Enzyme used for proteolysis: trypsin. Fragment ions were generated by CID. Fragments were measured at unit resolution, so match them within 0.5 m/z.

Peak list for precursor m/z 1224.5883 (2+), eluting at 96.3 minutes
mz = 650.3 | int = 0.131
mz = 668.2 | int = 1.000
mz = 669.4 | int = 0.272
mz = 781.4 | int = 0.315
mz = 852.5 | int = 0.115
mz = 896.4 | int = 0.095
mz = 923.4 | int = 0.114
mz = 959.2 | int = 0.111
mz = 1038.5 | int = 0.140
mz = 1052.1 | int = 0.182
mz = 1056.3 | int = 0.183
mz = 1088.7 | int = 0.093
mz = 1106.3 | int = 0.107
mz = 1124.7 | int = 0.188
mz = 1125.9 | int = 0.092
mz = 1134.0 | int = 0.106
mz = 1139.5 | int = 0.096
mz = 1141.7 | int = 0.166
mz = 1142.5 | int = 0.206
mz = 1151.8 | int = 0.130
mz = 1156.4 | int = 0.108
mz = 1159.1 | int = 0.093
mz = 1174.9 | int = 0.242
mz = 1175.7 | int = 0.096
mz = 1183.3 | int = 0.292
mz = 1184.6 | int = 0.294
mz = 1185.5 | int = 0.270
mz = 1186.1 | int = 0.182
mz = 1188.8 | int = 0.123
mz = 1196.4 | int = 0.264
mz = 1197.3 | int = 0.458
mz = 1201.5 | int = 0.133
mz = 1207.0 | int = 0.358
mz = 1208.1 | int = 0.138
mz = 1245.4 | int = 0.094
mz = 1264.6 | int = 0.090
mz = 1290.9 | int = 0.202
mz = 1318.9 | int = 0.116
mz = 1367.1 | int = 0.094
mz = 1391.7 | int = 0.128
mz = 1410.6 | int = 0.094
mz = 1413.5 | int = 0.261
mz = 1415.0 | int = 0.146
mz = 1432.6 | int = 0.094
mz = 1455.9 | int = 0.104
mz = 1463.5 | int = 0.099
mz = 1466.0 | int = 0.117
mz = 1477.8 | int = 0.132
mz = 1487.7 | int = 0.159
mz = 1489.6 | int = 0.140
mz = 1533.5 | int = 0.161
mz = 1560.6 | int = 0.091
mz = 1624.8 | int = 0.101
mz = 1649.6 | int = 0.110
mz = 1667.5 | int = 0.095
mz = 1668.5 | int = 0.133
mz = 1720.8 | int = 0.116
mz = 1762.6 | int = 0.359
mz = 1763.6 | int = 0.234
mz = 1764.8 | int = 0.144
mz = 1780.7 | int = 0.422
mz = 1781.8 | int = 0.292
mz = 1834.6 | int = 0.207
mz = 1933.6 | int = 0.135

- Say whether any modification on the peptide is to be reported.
  Yes, the following: carbamidomethylation on C8.

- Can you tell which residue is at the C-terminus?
  Lysine, K.

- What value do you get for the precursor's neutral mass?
  M = (m/z − 1.00728) × 2 = 2447.162 Da.

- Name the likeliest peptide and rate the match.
    AGTVWVNC(cam)FDIFDAAIPFGGYK, near certain

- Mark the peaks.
  668.2	y6
781.4	y7
923.4	y9
1038.5	y10
1185.5	y11
1413.5	y13
1560.6	y14
1720.8	y15
1410.6	b12
1780.7	b16
650.3	y6-H2O
1649.6	b15-H2O
669.4	y6 isotope
1781.8	b16 isotope

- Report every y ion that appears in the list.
  y6, y7, y9, y10, y11, y13, y14 and y15.